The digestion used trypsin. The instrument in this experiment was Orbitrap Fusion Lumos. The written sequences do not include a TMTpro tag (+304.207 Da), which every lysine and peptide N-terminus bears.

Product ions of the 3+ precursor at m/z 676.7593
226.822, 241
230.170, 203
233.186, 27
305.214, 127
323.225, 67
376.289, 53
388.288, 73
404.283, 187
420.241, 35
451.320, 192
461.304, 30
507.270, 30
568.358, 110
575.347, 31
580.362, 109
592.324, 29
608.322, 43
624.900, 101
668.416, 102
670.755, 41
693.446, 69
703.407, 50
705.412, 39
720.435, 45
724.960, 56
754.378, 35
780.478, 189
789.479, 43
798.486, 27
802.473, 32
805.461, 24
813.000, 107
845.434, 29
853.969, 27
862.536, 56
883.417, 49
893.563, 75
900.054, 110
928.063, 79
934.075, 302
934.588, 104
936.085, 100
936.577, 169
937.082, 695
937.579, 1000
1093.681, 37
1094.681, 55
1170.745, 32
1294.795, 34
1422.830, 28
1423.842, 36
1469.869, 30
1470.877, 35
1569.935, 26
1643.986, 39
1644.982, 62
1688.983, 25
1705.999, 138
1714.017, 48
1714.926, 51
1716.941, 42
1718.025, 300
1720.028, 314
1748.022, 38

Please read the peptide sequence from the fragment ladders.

Converting the precursor at m/z 676.7593 (3+) to neutral mass gives 2027.256 Da.

y series (read from the C-terminus; start 19.018, water plus a proton):
y1 451.320: +432.302 = K(+304.21)
y2 580.362: +129.042 = E
y3 693.446: +113.084 = L/I
y4 780.478: +87.032 = S
y5 893.563: +113.085 = L/I
Subtract the last y ion from the whole peptide (MH+): 1134.70 = an open gap

b series from the N-terminal end, starting value H+ (1.007):
b1 404.283: +403.276 = V with the terminal +304.21
b2 461.304: +57.021 = G
b3 575.347: +114.043 = N
b4 703.407: +128.060 = Q

From b 703.407, y 893.563 and the neutral mass: 432.30 = K(+304.21)

The peptide that matches is VGNQKLSLEK, with a calculated mass of 2027.256 Da. Caveat: nothing in these steps tells L from I.

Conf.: high, 99%
Peak annotations: cleaved tag at 305.21; a1 at 376.29; b1 at 404.28; y1 at 451.32; b2 at 461.30; b5(2+) at 568.36; b3 at 575.35; y2 at 580.36; b6(2+) at 624.90; b7(2+) at 668.42; p-H2O(3+) at 670.76; y3 at 693.45; b4 at 703.41; b8(2+) at 724.96; y4 at 780.48; b9(2+) at 789.48; y9(2+) at 813.00; y5 at 893.56